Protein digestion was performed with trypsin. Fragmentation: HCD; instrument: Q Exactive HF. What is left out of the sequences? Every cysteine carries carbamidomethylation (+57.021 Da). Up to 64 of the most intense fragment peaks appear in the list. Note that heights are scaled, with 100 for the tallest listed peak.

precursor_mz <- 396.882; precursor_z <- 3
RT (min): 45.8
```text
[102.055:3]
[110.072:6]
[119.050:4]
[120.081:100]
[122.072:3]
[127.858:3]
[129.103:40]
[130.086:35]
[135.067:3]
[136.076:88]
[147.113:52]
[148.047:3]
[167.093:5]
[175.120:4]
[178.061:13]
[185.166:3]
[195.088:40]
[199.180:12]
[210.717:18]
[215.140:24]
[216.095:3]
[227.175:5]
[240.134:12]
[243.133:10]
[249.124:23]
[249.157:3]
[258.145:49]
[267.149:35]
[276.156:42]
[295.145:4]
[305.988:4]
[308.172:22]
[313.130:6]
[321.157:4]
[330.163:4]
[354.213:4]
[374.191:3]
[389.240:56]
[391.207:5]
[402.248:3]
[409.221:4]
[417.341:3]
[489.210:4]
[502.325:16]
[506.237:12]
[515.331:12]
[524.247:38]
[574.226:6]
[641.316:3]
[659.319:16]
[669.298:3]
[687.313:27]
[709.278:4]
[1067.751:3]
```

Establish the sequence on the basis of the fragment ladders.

Since the precursor at m/z 396.882 has charge 3+, its neutral mass is 1187.624 Da.

The y-ion series, read from the C-terminus, with a start of 19.018 (water plus a proton):
y1 147.113: +128.095 = K
y2 276.156: +129.043 = E
y3 389.240: +113.084 = L/I
y4 502.325: +113.085 = L/I
Final y -> MH+: 686.31 = residues not identified by this step

From the N-terminus, the b series, with one proton (1.007) as its origin:
b2 195.088: +194.081 = a gap consistent with G + H
b3 308.172: +113.084 = L/I
b4 409.221: +101.049 = T
b5 524.247: +115.026 = D
b6 687.313: +163.066 = Y

From these steps alone: <gap 194.081>LTDYLLEK. Any L could be I.

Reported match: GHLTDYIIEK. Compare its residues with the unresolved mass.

GH accounts for the 194.081 gap (calc. 194.080).
Total: 1187.619 Da calculated, 1187.624 Da from the precursor.

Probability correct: 99%
Assignments: 102.055 [immonium E] | 110.072 [immonium H] | 129.103 [y_1-H2O] | 130.086 [y_1-NH3] | 136.076 [immonium Y] | 147.113 [y_1] | 167.093 [a_2] | 195.088 [b_2] | 199.180 [II-CO internal] | 215.140 [LT internal] | 227.175 [II internal] | 243.133 [IE internal] | 258.145 [y_2-H2O] | 276.156 [y_2] | 308.172 [b_3] | 389.240 [y_3] | 391.207 [prec-NH3^3+] | 409.221 [b_4] | 502.325 [y_4] | 506.237 [b_5-H2O] | 524.247 [b_5] | 659.319 [a_6] | 669.298 [b_6-H2O] | 687.313 [b_6]